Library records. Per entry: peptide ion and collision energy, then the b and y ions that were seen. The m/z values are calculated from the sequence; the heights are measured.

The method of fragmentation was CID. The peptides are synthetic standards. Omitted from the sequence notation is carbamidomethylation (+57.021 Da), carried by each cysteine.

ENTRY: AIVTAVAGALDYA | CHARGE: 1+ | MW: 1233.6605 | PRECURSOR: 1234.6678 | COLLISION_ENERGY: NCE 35
mz	Relative (%)	assignment
456.282	2	b5
481.229	1	y4
555.350	3	b6
609.288	2	y6
626.387	9	b7
680.325	9	y7
683.409	5	b8
754.446	33	b9
779.393	2	y8
850.430	1	y9
867.530	36	b10
951.478	2	y10
982.557	41	b11
1050.547	2	y11
1145.620	100	b12
1163.631	1	y12

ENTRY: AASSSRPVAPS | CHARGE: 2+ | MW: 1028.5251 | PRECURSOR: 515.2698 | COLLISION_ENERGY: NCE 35
mz	Relative (%)	assignment
203.103	30	y2
230.114	2	b3
274.140	6	y3
280.643	1	b6(2+)
378.704	1	b8(2+)
404.178	1	b5
414.222	100	b9(2+)
444.233	17	y9(2+)
462.749	16	b10(2+)
470.261	8	y5
479.751	2	y10(2+)
560.279	8	b6
626.362	3	y6
713.394	4	y7
756.400	9	b8
800.426	3	y8
827.437	48	b9
887.458	5	y9

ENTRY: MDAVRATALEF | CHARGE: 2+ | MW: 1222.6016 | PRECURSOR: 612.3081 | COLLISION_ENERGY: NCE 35
mz	Relative (%)	assignment
247.075	4	b2
295.129	11	y2
318.112	4	b3
408.213	8	y3
417.180	4	b4
465.247	15	b9(2+)
479.250	9	y4
489.274	3	y9(2+)
529.769	100	b10(2+)
546.788	2	y10(2+)
573.281	7	b5
580.298	9	y5
644.318	5	b6
651.335	3	y6
745.366	20	b7
807.436	12	y7
816.403	25	b8
906.504	3	y8
929.487	67	b9
977.541	5	y9
1058.530	28	b10
1092.568	2	y10

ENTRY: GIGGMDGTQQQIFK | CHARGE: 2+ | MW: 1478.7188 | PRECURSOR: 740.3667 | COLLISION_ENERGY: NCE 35
mz	Relative (%)	assignment
228.134	1	b3
285.156	2	b4
294.181	35	y2
407.265	19	y3
416.196	8	b5
531.223	20	b6
532.772	6	y9(2+)
535.324	28	y4
588.245	3	b7
598.292	5	y10(2+)
626.803	16	y11(2+)
655.314	100	y12(2+)
663.382	29	y5
689.292	4	b8
711.856	6	y13(2+)
791.441	29	y6
817.351	7	b9
892.489	17	y7
945.409	11	b10
949.510	81	y8
1064.537	70	y9
1073.468	13	b11
1186.552	37	b12
1195.578	10	y10
1252.599	3	y11
1309.620	12	y12
1333.620	20	b13

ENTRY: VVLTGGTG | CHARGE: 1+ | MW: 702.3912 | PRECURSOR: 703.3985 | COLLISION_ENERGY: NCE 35
mz	Relative (%)	assignment
312.228	3	b3
392.178	61	y5
413.276	33	b4
470.297	30	b5
505.262	84	y6
527.319	44	b6
628.366	100	b7

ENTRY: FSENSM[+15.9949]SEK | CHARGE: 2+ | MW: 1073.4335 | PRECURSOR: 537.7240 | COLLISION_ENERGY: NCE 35
mz	Relative (%)	assignment
235.108	67	b2
276.155	42	y2
356.153	8	y6(2+)
363.187	75	y3
364.150	42	b3
420.674	25	y7(2+)
464.190	25	y8(2+)
478.193	42	b4
510.223	92	y4
565.225	17	b5
597.255	67	y5
711.298	100	y6
712.261	100	b6
799.293	17	b7
840.340	92	y7
927.372	42	y8
928.335	67	b8

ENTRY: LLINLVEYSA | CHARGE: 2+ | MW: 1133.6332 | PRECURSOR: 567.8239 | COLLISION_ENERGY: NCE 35
mz	Relative (%)	assignment
177.087	4	y2
227.175	4	b2
340.259	17	b3
454.302	23	b4
469.193	84	y4
666.455	100	b6
681.345	3	y6
795.388	24	y7
908.472	3	y8
958.561	9	b8
1045.593	3	b9

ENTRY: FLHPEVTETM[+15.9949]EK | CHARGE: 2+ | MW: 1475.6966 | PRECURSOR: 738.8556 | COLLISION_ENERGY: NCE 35
mz	Relative (%)	assignment
398.219	48	b3
524.238	6	y4
540.250	9	y9(2+)
601.282	1	b10(2+)
608.779	64	y10(2+)
624.314	2	b5
653.281	2	y5
665.803	2	b11(2+)
723.382	3	b6
754.329	4	y6
853.397	4	y7
953.473	4	b8
982.440	6	y8
1079.493	100	y9
1216.551	2	y10
1330.598	2	b11

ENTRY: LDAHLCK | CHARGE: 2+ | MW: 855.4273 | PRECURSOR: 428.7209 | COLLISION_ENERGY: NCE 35
mz	Relative (%)	assignment
147.113	8	y1
229.118	20	b2
279.147	7	y4(2+)
300.155	6	b3
307.143	12	y2
314.665	100	y5(2+)
355.668	4	b6(2+)
372.179	36	y6(2+)
420.228	78	y3
437.214	7	b4
550.298	11	b5
557.286	21	y4
628.324	39	y5
710.329	13	b6
743.350	17	y6